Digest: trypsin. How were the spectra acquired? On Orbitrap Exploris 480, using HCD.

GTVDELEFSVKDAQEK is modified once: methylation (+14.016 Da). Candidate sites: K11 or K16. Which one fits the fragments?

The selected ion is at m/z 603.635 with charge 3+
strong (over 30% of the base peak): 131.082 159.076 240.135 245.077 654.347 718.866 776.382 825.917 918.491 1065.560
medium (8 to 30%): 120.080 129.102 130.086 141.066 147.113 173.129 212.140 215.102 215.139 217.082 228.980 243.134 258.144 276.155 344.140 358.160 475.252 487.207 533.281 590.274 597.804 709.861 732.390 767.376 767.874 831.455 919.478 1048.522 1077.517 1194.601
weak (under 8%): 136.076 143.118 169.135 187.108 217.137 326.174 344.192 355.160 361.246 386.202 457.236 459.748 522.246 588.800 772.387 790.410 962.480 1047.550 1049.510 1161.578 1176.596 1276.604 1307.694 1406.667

The ion evidence from y1 at 147.113, y2 at 276.155 and y4 at 475.252 matches a modified K11 and not a modification on K16. Site: K11. Peptide: GTVDELEFSVK[+14.0157]DAQEK.

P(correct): 85%
Identified fragments: 120.080 is immonium F, 129.102 is y1-H2O, 130.086 is y1-NH3, 131.082 is a2, 141.066 is b2-H2O, 147.113 is y1, 159.076 is b2, 187.108 is int(SV), 215.102 is int(VD), 215.139 is int(EL-CO), 217.082 is int(DE-CO), 240.135 is b3-H2O, 243.134 is int(EL), 245.077 is int(DE), 258.144 is b3, 276.155 is y2, 355.160 is b4-H2O, 358.160 is int(DEL), 386.202 is y3-H2O, 457.236 is y4-H2O, 459.748 is y8++, 475.252 is y4, 487.207 is int(DELE), 533.281 is y9++, 588.800 is y10-H2O++, 590.274 is y5, 597.804 is y10++, 654.347 is y11++, 709.861 is y12-H2O++, 718.866 is y12++, 732.390 is y6, 767.376 is b14++, 767.874 is y13-NH3++, 776.382 is y13++, 825.917 is y14++, 831.455 is y7, 918.491 is y8, 1047.550 is y9-H2O, 1049.510 is a10, 1065.560 is y9, 1077.517 is b10, 1176.596 is y10-H2O, 1194.601 is y10, 1307.694 is y11